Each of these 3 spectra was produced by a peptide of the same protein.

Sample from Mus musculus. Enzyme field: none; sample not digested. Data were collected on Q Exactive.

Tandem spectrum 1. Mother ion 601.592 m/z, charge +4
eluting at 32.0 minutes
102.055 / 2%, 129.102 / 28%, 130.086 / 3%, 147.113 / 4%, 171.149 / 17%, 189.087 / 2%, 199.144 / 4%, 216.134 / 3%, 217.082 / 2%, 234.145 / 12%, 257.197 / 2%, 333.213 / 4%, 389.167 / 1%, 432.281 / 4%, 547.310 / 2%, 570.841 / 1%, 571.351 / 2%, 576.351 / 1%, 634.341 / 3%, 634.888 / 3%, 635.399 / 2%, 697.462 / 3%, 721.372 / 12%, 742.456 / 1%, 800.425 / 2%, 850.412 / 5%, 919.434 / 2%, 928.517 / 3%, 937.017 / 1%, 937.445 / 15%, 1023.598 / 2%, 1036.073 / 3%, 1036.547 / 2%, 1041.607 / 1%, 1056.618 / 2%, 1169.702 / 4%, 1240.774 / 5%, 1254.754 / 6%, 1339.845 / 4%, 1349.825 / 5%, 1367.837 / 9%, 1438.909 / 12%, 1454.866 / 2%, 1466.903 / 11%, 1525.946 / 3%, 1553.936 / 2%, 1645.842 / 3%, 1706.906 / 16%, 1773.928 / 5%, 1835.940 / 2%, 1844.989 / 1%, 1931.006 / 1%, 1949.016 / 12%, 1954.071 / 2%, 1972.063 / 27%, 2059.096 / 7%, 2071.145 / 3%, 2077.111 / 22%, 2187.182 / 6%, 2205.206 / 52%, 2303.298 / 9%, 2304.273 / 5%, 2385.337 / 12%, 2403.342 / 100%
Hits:
1. VVKKIETRDGKLVSESSDVVSK: firm, 99%
Fragment assignments:
102.055 / 2% [imm(E)], 129.102 / 28% [y1-H2O], 130.086 / 3% [y1-NH3], 147.113 / 4% [y1], 171.149 / 17% [a2], 189.087 / 2% [internal-SE-CO], 199.144 / 4% [b2], 216.134 / 3% [y2-H2O], 217.082 / 2% [internal-SE], 234.145 / 12% [y2], 257.197 / 2% [internal-KK], 333.213 / 4% [y3], 389.167 / 1% [internal-SSDV], 432.281 / 4% [y4], 547.310 / 2% [y5], 570.841 / 1% [?], 571.351 / 2% [?], 576.351 / 1% [?], 634.341 / 3% [y6], 634.888 / 3% [?], 635.399 / 2% [?], 697.462 / 3% [b6], 721.372 / 12% [y7], 742.456 / 1% [?], 800.425 / 2% [?], 850.412 / 5% [y8], 919.434 / 2% [y9-H2O], 928.517 / 3% [?], 937.017 / 1% [?], 937.445 / 15% [y9], 1023.598 / 2% [?], 1036.073 / 3% [b19^2], 1036.547 / 2% [?], 1041.607 / 1% [?], 1056.618 / 2% [?], 1169.702 / 4% [?], 1240.774 / 5% [?], 1254.754 / 6% [b11], 1339.845 / 4% [a12], 1349.825 / 5% [b12-H2O], 1367.837 / 9% [b12], 1438.909 / 12% [a13], 1454.866 / 2% [?], 1466.903 / 11% [b13], 1525.946 / 3% [a14], 1553.936 / 2% [b14], 1645.842 / 3% [?], 1706.906 / 16% [?], 1773.928 / 5% [?], 1835.940 / 2% [y17], 1844.989 / 1% [?], 1931.006 / 1% [y18-H2O], 1949.016 / 12% [y18], 1954.071 / 2% [b18-H2O], 1972.063 / 27% [b18], 2059.096 / 7% [y19-H2O], 2071.145 / 3% [b19], 2077.111 / 22% [y19], 2187.182 / 6% [y20-H2O], 2205.206 / 52% [y20], 2303.298 / 9% [?], 2304.273 / 5% [y21], 2385.337 / 12% [?], 2403.342 / 100% [p]

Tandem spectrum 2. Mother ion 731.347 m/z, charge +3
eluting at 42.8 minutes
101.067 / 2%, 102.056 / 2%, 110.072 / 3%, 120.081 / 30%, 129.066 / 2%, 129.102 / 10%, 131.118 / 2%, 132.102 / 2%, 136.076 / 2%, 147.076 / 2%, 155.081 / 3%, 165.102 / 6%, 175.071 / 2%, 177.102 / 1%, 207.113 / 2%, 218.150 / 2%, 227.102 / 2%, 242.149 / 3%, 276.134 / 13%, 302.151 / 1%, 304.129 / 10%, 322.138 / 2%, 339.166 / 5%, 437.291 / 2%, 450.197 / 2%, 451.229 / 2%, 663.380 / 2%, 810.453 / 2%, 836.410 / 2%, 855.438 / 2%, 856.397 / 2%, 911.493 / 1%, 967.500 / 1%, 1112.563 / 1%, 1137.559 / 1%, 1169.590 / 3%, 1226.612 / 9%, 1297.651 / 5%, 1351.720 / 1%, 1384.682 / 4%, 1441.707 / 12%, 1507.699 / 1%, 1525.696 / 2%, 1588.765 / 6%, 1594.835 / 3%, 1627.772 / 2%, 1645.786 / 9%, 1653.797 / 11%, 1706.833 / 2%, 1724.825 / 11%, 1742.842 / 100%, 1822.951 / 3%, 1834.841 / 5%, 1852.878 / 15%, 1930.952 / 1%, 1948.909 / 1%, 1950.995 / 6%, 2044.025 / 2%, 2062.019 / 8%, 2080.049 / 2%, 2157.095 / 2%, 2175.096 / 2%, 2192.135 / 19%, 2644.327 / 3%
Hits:
1. SSFQPGFGSAGGSNTFSRTTKA: good, 90%
Fragment assignments:
101.067 / 2% [y2-NH3^2], 102.056 / 2% [?], 110.072 / 3% [?], 120.081 / 30% [imm(F)], 129.066 / 2% [internal-AG], 129.102 / 10% [?], 131.118 / 2% [?], 132.102 / 2% [?], 136.076 / 2% [?], 147.076 / 2% [a2], 155.081 / 3% [internal-PG], 165.102 / 6% [?], 175.071 / 2% [b2], 177.102 / 1% [?], 207.113 / 2% [?], 218.150 / 2% [y2], 227.102 / 2% [?], 242.149 / 3% [?], 276.134 / 13% [internal-FQ], 302.151 / 1% [internal-PGF], 304.129 / 10% [b3-H2O], 322.138 / 2% [b3], 339.166 / 5% [?], 437.291 / 2% [?], 450.197 / 2% [b4], 451.229 / 2% [?], 663.380 / 2% [y6], 810.453 / 2% [y7], 836.410 / 2% [?], 855.438 / 2% [?], 856.397 / 2% [?], 911.493 / 1% [y8], 967.500 / 1% [?], 1112.563 / 1% [y10], 1137.559 / 1% [?], 1169.590 / 3% [y11], 1226.612 / 9% [y12], 1297.651 / 5% [y13], 1351.720 / 1% [?], 1384.682 / 4% [y14], 1441.707 / 12% [y15], 1507.699 / 1% [?], 1525.696 / 2% [?], 1588.765 / 6% [y16], 1594.835 / 3% [?], 1627.772 / 2% [y17-H2O], 1645.786 / 9% [y17], 1653.797 / 11% [?], 1706.833 / 2% [?], 1724.825 / 11% [y18-H2O], 1742.842 / 100% [y18], 1822.951 / 3% [?], 1834.841 / 5% [?], 1852.878 / 15% [y19-H2O], 1930.952 / 1% [?], 1948.909 / 1% [?], 1950.995 / 6% [?], 2044.025 / 2% [?], 2062.019 / 8% [?], 2080.049 / 2% [?], 2157.095 / 2% [?], 2175.096 / 2% [?], 2192.135 / 19% [?], 2644.327 / 3% [?]

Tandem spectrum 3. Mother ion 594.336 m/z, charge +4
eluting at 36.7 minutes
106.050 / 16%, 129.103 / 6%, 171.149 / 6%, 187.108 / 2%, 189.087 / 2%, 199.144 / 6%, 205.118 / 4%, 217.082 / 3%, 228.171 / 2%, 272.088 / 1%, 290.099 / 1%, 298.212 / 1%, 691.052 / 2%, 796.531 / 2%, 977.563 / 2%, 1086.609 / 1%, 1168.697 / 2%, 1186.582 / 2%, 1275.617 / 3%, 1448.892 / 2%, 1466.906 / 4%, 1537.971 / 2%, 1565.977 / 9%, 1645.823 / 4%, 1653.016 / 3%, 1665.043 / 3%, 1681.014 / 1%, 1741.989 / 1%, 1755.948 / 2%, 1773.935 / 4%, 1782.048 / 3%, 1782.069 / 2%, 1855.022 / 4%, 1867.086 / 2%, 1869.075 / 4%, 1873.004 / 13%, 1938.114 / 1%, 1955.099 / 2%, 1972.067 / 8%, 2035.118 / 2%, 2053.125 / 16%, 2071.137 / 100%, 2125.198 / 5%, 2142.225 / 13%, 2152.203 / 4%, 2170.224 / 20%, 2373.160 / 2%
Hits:
1. VVVKKIETRDGKLVSESSDVVS: firm, 99%
Fragment assignments:
106.050 / 16% [y1], 129.103 / 6% [?], 171.149 / 6% [a2], 187.108 / 2% [y2-H2O], 189.087 / 2% [internal-SE-CO], 199.144 / 6% [b2], 205.118 / 4% [y2], 217.082 / 3% [internal-SE], 228.171 / 2% [internal-VK], 272.088 / 1% [internal-SSD-H2O], 290.099 / 1% [internal-SSD], 298.212 / 1% [b3], 691.052 / 2% [b19^3], 796.531 / 2% [b7], 977.563 / 2% [?], 1086.609 / 1% [?], 1168.697 / 2% [b10], 1186.582 / 2% [?], 1275.617 / 3% [?], 1448.892 / 2% [b13-H2O], 1466.906 / 4% [b13], 1537.971 / 2% [a14], 1565.977 / 9% [b14], 1645.823 / 4% [?], 1653.016 / 3% [b15], 1665.043 / 3% [?], 1681.014 / 1% [?], 1741.989 / 1% [?], 1755.948 / 2% [?], 1773.935 / 4% [?], 1782.048 / 3% [b16], 1782.069 / 2% [?], 1855.022 / 4% [?], 1867.086 / 2% [?], 1869.075 / 4% [b17], 1873.004 / 13% [?], 1938.114 / 1% [b18-H2O], 1955.099 / 2% [?], 1972.067 / 8% [?], 2035.118 / 2% [?], 2053.125 / 16% [b19-H2O], 2071.137 / 100% [b19], 2125.198 / 5% [?], 2142.225 / 13% [a20], 2152.203 / 4% [b20-H2O], 2170.224 / 20% [b20], 2373.160 / 2% [?]

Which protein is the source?
Keratin, type II cytoskeletal 8 (Krt8, P11679).

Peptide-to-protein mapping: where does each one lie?
SSFQPGFGSAGGSNTFSRTTKA (446-467), VVVKKIETRDGKLVSESSDVVS (468-489), VVKKIETRDGKLVSESSDVVSK (469-490).

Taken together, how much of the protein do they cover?
9% coverage, from 45 of 490 residues.